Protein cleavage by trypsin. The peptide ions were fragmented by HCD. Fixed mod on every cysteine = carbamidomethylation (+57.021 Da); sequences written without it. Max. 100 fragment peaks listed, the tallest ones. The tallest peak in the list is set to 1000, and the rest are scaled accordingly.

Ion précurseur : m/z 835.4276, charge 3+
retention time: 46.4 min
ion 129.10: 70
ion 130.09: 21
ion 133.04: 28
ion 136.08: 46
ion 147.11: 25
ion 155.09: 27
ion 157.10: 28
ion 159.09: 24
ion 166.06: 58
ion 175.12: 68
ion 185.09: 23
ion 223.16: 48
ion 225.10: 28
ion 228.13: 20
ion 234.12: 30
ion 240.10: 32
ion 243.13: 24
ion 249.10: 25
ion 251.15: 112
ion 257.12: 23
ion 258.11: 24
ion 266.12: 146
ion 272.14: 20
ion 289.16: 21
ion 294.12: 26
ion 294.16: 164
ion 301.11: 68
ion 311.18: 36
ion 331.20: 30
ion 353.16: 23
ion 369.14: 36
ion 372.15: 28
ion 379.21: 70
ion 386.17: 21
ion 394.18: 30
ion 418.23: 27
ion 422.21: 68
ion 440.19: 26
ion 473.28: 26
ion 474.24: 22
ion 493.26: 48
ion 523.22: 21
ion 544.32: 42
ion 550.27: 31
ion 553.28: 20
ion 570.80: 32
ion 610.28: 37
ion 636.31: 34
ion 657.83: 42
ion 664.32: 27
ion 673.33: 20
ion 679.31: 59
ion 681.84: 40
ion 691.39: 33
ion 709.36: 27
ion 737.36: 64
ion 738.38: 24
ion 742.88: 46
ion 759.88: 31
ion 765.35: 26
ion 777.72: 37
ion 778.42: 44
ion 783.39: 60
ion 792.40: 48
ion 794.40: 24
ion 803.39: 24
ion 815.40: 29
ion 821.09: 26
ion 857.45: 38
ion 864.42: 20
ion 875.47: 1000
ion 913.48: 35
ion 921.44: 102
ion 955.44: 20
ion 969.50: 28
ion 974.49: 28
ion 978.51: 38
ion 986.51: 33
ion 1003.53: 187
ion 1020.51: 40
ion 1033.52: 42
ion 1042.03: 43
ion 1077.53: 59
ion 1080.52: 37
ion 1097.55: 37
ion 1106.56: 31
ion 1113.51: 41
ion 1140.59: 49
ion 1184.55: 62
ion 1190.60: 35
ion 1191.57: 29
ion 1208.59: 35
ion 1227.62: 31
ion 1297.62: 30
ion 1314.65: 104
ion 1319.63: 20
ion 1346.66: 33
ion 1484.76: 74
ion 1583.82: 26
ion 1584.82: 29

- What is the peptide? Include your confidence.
  (carb)-IHQQELEVGISSHQPSFAALNR
ID confidence: 0.99

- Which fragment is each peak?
  y(8) = 875.47 | y(9) = 1003.53 | b(2) = 294.16 | internal HQ = 266.12 | y(12) = 1314.65 | b(7) = 921.44 | y(14) = 1484.76 | a(1) = 129.10 | b(3) = 422.21 | y(1) = 175.12 | y(21)^3 = 783.39 | b(9) = 1077.53 | b(5) = 679.31 | y(10) = 1140.59 | b(6) = 792.40 | y(9)-H2O^2 = 493.26 | y(14)^2 = 742.88 | y(7) = 778.42 | y(19)^2 = 1042.03 | y(19)-NH3^2 = 1033.52 | y(12)^2 = 657.83 | y(5) = 544.32 | b(8) = 1020.51 | y(20)-NH3^2 = 1097.55 | y(17)^2 = 913.48 | y(6) = 691.39 | y(9)-NH3 = 986.51 | b(12)-H2O = 1346.66 | y(10)^2 = 570.80 | internal QE-H2O = 240.10 | b(4) = 550.27 | y(11) = 1227.62 | internal HQQ = 394.18 | y(12)-NH3 = 1297.62 | b(14)^2 = 815.40 | y(15) M+1 = 1584.82 | b(1) = 157.10 | internal SH = 225.10 | y(18)-NH3^2 = 969.50 | internal SSHQ = 440.19 | y(4) = 473.28 | y(15) = 1583.82 | internal EL = 243.13 | internal QE = 258.11 | internal QQ = 257.12 | internal PS = 185.09 | internal SHQ = 353.16 | internal PSFAA = 474.24 | y(2) = 289.16 | internal HQQE = 523.22 | internal QQE = 386.17 | internal LN = 228.13 | y(2)-NH3 = 272.14